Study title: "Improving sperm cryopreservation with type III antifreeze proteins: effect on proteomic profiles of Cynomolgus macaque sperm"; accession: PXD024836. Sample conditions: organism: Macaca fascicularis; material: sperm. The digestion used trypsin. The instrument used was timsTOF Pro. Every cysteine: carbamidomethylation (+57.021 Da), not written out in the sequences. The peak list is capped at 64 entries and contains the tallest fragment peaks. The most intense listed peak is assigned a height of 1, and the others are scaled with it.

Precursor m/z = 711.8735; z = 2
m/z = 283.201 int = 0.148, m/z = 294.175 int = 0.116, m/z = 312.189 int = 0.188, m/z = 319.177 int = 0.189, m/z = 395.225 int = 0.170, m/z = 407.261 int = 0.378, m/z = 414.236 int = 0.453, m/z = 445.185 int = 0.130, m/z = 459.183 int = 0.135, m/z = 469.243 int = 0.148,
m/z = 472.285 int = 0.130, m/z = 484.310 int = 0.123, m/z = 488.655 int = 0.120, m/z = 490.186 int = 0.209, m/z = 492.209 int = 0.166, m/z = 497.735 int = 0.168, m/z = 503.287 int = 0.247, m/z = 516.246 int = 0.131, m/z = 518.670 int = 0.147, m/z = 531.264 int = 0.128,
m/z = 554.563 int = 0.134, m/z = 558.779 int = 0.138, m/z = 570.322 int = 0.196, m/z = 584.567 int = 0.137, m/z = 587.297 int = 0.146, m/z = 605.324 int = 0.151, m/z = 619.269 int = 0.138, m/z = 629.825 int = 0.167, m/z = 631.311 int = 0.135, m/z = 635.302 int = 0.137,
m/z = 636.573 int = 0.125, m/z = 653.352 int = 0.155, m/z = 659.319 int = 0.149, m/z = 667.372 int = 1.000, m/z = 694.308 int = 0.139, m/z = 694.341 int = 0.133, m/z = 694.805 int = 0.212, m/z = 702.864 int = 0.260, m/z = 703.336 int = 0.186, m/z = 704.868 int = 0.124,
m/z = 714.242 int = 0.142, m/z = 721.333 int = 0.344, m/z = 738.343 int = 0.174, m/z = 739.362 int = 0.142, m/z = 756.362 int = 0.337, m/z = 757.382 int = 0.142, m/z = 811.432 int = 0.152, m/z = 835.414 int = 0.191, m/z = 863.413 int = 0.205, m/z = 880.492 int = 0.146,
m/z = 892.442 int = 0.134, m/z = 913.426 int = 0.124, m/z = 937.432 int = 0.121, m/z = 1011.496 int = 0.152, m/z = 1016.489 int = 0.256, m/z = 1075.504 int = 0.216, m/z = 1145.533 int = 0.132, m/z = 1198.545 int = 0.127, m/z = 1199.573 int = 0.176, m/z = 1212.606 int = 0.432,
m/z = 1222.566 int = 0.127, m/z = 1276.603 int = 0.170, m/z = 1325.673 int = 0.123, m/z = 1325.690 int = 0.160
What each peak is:
  294.175 y2+ +FK
  407.261 y3+ +L
  570.322 y4+ +Y
  667.372 y5+ +P
  1212.606 y10+
  1325.690 y11+ +L
  312.189 b3+ +PLT
  756.362 b7+
  1016.489 b9+ +PY
  395.225 b4-H2O+
  835.414 b8-H2O+
  702.864 prec-H2O++
Sequence: PLTTVEDPYLFK
Match confidence: near certain, 99%
Mods: none | Elemental formula: C68H103N13O20 | Calculated monoisotopic mass: 1421.7442 Da | Precursor error: -8.3 ppm | Intensity explained: 31% | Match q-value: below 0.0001